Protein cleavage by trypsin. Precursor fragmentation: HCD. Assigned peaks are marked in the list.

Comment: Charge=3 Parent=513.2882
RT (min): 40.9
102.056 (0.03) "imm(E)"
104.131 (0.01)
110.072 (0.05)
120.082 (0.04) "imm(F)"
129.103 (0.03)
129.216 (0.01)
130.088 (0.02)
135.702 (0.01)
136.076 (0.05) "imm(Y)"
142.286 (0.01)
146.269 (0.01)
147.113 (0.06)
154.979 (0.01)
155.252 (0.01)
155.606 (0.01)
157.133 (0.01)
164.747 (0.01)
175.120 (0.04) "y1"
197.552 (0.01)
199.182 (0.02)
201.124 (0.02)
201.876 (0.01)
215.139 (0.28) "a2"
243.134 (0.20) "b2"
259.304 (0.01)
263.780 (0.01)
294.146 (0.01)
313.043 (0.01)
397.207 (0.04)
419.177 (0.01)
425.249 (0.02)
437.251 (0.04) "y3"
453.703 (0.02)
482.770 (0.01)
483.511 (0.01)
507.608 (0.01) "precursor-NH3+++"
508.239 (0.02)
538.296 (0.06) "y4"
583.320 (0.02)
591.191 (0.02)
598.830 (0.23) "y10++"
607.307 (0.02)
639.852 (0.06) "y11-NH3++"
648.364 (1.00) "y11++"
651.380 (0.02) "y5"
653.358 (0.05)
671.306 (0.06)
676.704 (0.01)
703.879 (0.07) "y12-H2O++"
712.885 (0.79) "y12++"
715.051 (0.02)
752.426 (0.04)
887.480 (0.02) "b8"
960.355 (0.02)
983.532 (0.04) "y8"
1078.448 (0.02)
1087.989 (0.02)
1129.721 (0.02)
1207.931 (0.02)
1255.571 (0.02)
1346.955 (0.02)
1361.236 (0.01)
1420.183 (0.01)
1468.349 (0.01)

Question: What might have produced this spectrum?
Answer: LEVGRFGQLTYVR
Match confidence: 0.99

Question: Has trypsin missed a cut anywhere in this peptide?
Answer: It contains 1, located after R5.

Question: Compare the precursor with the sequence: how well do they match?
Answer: theoretical_mz=513.2877; error=+1.0 ppm.

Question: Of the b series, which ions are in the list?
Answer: b2 and b8.

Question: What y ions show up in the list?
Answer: y1, y3, y4, y5, y8, y10, y11 and y12.